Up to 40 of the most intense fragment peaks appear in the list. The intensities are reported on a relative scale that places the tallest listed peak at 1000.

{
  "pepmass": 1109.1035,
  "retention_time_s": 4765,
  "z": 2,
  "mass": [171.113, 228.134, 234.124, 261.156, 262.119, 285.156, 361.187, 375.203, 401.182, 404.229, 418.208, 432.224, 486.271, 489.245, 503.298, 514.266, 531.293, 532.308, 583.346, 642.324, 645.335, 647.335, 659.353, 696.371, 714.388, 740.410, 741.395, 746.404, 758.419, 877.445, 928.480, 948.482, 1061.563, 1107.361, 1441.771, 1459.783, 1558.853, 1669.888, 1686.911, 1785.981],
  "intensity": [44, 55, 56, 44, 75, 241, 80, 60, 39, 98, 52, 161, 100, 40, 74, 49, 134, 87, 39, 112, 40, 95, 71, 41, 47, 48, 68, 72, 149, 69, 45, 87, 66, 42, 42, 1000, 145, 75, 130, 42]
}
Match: GINFVQVPTSLLAMVDASIGGK - confident, 99%
Modifications: none; Calculated monoisotopic mass: 2216.1875 Da; Matched intensity: 90%; Backbone bonds with an ion: 13 of 21; Protein: 3-dehydroquinate synthase (aroB, P73997); Location: 123-144; Order not fixed by the main ion series: G1-I2, P8-L11, A17-I19, G20-K22
Peak labels: {"261.156": "y3", "532.308": "y6", "647.335": "y7", "746.404": "y8", "877.445": "y9", "948.482": "y10", "1061.563": "y11", "1459.783": "y15", "1558.853": "y16", "1686.911": "y17", "1785.981": "y18", "171.113": "b2", "285.156": "b3", "432.224": "b4", "531.293": "b5", "659.353": "b6", "758.419": "b7", "1441.771": "y15-H2O", "1669.888": "y17-NH3", "514.266": "b5-NH3", "642.324": "b6-NH3", "740.410": "b7-H2O", "741.395": "b7-NH3", "404.229": "a4", "503.298": "a5", "228.134": "int IN", "234.124": "int NF-CO", "262.119": "int NF", "361.187": "int NFV", "375.203": "int INF", "489.245": "int NFVQ", "583.346": "int PTSLLA"}

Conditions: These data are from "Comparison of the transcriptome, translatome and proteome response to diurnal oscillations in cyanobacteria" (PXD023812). This one is from Synechocystis sp. PCC 6803 substr. GT-I. Sample conditions: strain: PCC 6803 substrain GT-I; material: cells; medium: BG-11; setting: turbidostat photobioreactor, artificial day-night light regime, 7% CO2. Digestion: trypsin. Mass spectrometer: Q Exactive HF. Fragmentation method: HCD.